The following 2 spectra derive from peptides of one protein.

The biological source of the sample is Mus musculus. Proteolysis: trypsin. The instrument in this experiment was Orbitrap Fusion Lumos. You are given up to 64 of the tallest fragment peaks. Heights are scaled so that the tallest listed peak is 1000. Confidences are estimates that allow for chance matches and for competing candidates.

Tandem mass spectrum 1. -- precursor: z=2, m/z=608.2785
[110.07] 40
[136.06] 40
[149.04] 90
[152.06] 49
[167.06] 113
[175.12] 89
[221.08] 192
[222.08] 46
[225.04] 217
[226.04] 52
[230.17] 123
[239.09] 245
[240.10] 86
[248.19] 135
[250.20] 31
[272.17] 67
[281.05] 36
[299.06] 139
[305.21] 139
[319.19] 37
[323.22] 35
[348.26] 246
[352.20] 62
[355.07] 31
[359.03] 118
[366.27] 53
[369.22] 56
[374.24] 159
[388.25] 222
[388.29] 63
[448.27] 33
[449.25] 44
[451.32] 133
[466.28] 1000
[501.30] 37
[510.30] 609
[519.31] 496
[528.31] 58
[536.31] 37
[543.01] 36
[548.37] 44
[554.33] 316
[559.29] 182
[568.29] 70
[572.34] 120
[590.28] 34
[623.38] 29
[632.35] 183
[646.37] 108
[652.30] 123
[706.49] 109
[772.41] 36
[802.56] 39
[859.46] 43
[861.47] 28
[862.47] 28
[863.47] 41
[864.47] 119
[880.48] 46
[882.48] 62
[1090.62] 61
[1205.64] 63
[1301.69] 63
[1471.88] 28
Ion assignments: 175.12 y1; 272.17 y2; 305.21 whole tag; 352.20 y3-NH3; 369.22 y3; 448.27 y4-H2O; 449.25 y4-NH3; 466.28 y4; 559.29 p-H3PO4²⁺; 632.35 y6-H3PO4; 652.30 b3-H3PO4
First choice: (tmtpro)-T(ph)PS(ph)PPPR - 99%

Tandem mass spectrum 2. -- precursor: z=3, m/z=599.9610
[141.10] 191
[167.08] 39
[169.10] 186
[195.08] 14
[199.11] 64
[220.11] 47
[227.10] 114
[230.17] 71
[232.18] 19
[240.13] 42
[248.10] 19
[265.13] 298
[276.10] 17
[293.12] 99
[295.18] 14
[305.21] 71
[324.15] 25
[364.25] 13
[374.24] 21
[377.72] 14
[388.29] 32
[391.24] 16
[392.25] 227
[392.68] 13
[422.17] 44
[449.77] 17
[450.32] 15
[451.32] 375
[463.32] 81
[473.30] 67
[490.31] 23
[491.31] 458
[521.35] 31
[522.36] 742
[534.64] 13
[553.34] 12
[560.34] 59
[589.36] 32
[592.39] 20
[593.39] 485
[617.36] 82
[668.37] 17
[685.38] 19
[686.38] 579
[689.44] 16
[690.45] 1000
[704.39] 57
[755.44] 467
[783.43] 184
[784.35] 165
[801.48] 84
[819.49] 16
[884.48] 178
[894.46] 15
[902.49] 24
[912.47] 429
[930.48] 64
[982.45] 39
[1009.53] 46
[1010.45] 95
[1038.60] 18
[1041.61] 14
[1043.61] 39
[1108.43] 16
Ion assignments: 141.10 int(PA-CO); 169.10 int(PA); 199.11 int(PE-CO); 227.10 int(PE); 240.13 int(PAA); 305.21 whole tag; 324.15 int(PEP); 364.25 a1; 392.25 b1; 449.77 y6-H2O²⁺; 451.32 y1; 463.32 a2; 473.30 b2-H2O; 491.31 b2; 522.36 y2; 560.34 b3-H3PO4; 593.39 y3; 617.36 b4-H3PO4; 690.45 y4; 784.35 b5-H3PO4; 801.48 y5-H2O; 819.49 y5; 1010.45 b7-H3PO4; 1108.43 b7
First choice: (tmtpro)-SVS(ph)GS(ph)PEPAAK(tmtpro) - 99%

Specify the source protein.
Serine/arginine repetitive matrix protein 1 (Srrm1, Q52KI8).

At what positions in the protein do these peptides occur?
TPSPPPR (600-606), SVSGSPEPAAK (793-803).

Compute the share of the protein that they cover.
Of 946 residues, they cover 18 (2%).